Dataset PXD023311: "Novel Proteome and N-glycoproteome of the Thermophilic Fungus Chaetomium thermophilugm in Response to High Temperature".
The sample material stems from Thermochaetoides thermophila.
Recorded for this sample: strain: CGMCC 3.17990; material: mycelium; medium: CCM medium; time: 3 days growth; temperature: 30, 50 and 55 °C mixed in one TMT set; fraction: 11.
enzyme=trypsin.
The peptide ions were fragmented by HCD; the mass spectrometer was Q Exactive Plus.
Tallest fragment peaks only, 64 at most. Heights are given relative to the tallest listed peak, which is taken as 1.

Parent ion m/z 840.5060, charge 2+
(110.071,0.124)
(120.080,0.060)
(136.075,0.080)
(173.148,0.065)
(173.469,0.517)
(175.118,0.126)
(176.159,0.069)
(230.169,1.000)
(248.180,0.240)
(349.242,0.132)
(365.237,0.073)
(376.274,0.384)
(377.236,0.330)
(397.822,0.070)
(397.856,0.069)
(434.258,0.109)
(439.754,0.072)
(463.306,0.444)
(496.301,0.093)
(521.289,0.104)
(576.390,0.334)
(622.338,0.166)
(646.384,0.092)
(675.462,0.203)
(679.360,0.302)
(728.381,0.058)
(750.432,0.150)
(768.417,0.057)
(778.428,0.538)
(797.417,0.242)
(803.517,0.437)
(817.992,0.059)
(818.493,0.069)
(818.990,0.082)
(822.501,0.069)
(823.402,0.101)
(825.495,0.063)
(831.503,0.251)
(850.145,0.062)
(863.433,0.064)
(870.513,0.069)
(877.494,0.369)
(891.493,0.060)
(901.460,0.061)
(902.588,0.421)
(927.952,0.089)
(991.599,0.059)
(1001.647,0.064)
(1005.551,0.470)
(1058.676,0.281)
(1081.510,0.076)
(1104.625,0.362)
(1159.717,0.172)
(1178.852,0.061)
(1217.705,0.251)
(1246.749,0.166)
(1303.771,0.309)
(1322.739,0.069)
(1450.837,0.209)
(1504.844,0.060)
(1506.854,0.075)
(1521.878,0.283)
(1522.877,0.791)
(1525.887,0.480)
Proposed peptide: [+229.1629]-FGSTGVVQVLSK[+229.1629]
How sure: very strong
Modified residues: a TMT 6/10/11-plex tag on the N-terminus and a TMT 6/10/11-plex tag on K12
Elemental formula: C71[13C]8H132N16[15N]2O21
Calculated mass: 1679.0024 Da
Precursor mass error: -2.9 ppm
Neutral mass: 1678.997 Da
Residues the ladder does not order: none
Peak assignments:
y1 376.27
y2 463.31
y3 576.39
y4 675.46
y5 803.52
y6 902.59
y7 1001.65
y8 1058.68
y9 1159.72
y10 1246.75
y11 1303.77
b1 377.24
b2 434.26
b3 521.29
b4 622.34
b5 679.36
b6 778.43
b7 877.49
b8 1005.55
b9 1104.63
b10 1217.71
a1 349.24
a6 750.43
prec-H2O^2 831.50
imm F 120.08
cleaved tag 230.17